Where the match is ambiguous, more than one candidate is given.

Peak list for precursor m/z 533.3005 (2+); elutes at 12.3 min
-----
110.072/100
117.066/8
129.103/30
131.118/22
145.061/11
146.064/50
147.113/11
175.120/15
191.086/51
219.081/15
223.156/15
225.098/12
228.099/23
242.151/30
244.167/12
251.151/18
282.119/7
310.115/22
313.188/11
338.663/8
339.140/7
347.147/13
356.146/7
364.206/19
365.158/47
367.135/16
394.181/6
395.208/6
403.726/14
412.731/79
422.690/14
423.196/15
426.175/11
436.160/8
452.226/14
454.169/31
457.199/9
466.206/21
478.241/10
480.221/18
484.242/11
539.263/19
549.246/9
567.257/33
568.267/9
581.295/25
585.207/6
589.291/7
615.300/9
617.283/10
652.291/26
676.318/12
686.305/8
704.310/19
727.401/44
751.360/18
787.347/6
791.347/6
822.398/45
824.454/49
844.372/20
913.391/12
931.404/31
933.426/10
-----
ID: AGLPPEEKPK (40%); another sequence or form (60%)
Assigned peaks: 129.103 y1-H2O | 147.113 y1 | 242.151 b3 | 244.167 y2 | 356.146 int(PEE) | 364.206 y6++ | 403.726 y7-H2O++ | 412.731 y7++ | 484.242 int(PEEK) | 581.295 int(PPEEK) | 727.401 y6 | 824.454 y7

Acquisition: Protease: trypsin. The technique used to fragment the peptides was HCD.